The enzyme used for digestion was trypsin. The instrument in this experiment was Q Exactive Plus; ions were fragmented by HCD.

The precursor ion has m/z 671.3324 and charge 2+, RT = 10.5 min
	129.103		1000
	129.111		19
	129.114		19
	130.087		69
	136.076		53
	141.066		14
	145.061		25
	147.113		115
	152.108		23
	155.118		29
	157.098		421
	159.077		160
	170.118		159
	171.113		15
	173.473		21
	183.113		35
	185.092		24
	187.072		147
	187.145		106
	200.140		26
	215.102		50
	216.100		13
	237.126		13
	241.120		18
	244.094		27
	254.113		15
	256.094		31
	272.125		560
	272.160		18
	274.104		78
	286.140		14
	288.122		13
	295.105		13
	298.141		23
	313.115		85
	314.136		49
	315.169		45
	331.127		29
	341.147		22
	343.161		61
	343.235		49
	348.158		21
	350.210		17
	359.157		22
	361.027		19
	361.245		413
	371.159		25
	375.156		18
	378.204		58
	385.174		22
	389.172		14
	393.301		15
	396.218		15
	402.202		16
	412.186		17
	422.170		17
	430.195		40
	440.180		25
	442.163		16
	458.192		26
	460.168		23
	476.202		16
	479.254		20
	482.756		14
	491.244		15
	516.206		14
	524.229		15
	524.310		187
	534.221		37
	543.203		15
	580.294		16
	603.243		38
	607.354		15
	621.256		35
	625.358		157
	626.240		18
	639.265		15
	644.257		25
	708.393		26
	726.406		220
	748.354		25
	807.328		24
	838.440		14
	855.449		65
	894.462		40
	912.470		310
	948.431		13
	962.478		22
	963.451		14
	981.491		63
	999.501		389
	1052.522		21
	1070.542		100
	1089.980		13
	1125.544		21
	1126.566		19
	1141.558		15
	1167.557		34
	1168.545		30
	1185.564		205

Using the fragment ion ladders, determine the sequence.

The precursor sits at m/z 671.3324 with charge 2+, so the neutral mass is 1340.650 Da.

Here is the y series, read from the C-terminus and starting from water plus a proton (19.018):
y1 147.113: +128.095 = K
y? 361.245: +214.132 = a gap consistent with L/I + T
y? 524.310: +163.065 = Y
y? 625.358: +101.048 = T
y? 726.406: +101.048 = T
y? 855.449: +129.043 = E
y? 912.470: +57.021 = G
y? 999.501: +87.031 = S
y? 1070.542: +71.041 = A
y? 1185.564: +115.022 = D
MH+ exceeds the last y ion by 156.09, corresponding to a gap consistent with R, or G + V

b-ion series, N-terminus onward, starting at 1.007 (a proton):
b? 157.098: +156.091 = a gap consistent with R, or G + V
b? 272.125: +115.027 = D
b? 343.161: +71.036 = A
b? 430.195: +87.034 = S

From these steps alone: <gap 156.091>DASGETTY<gap 214.132>K.

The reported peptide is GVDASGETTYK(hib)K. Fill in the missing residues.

156.091: GV, 156.090 by calculation
214.132: K(hib), 214.132 by calculation
Its calculated mass is 1340.646 Da, and the precursor gives 1340.650.

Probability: 0.90
Interpreted peaks:
ion	m/z
a2	129.103
y1-NH3	130.087
imm Y	136.076
internal AS-H2O	141.066
internal SG	145.061
y1	147.113
b2	157.098
internal AS	159.077
internal DA	187.072
internal VD	215.102
internal ASG	216.100
b3-H2O	254.113
internal DAS-H2O	256.094
b3	272.125
internal DAS	274.104
internal VDA	286.140
internal GET	288.122
a4	315.169
internal DASG	331.127
b4	343.161
y2-H2O	343.235
internal YK(hib)-CO	350.210
y2	361.245
internal YK(hib)	378.204
a5	402.202
b5-H2O	412.186
b5	430.195
internal TYK(hib)	479.254
y8-H2O^2	491.244
y3	524.310
y4	625.358
y5-H2O	708.393
y5	726.406
y6	855.449
y7-H2O	894.462
y7	912.470
y8-H2O	981.491
y8	999.501
y9-H2O	1052.522
y9	1070.542
y10-H2O	1167.557
y10-NH3	1168.545
y10	1185.564